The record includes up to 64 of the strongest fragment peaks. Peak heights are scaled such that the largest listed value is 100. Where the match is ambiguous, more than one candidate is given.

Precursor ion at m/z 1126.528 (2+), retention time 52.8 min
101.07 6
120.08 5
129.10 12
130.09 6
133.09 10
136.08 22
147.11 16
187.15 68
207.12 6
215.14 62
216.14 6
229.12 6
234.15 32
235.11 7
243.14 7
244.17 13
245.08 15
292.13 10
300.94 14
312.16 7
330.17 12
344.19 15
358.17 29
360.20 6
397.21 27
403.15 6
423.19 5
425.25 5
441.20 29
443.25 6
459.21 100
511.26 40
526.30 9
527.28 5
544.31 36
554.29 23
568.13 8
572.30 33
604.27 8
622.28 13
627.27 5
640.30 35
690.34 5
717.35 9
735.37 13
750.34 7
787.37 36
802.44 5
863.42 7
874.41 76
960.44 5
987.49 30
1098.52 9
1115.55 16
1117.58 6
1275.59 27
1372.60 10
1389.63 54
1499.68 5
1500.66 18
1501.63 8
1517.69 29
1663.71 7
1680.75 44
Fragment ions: 147.11 y1 | 234.15 y2 | 397.21 y3 | 511.26 y4 | 640.30 y5 | 787.37 y6 | 874.41 y7 | 987.49 y8 | 1115.55 y9 | 1275.59 y10 | 1389.63 y11 | 1517.69 y12 | 1680.75 y13 | 215.14 b2 | 344.19 b3 | 459.21 b4 | 572.30 b5 | 735.37 b6 | 863.42 b7 | 129.10 y1-H2O | 130.09 y1-NH3 | 216.14 y2-H2O | 1098.52 y9-NH3 | 1372.60 y11-NH3 | 1499.68 y12-H2O | 1500.66 y12-NH3 | 750.34 y12-H2O²⁺ | 441.20 b4-H2O | 554.29 b5-H2O | 717.35 b6-H2O | 960.44 b8-NH3 | 187.15 a2 | 544.31 a5 | 207.12 internal-SF-CO | 229.12 internal-DI | 235.11 internal-SF | 243.14 internal-LE | 245.08 internal-ED | 292.13 internal-YQ | 358.17 internal-LED | 403.15 internal-QNC(cam) | 101.07 immonium Q | 120.08 immonium F | 136.08 immonium Y
Peptide: TLEDIYQNC(cam)QLSFENYSK, probability 0.99
Elemental formula: C98H146N24O35S
Monoisotopic mass: 2251.0103 Da
Backbone bonds with an ion: 16 of 17
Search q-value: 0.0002
Residues whose order the peaks leave open: T1-L2

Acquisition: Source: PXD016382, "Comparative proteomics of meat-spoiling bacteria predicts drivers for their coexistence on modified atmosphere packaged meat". Recorded for this sample: material: bacterial cells; medium: meat simulation medium; time: exponential growth phase. Protease for the digest: trypsin. Instrument used: Q Exactive HF-X. Fragmentation used: HCD.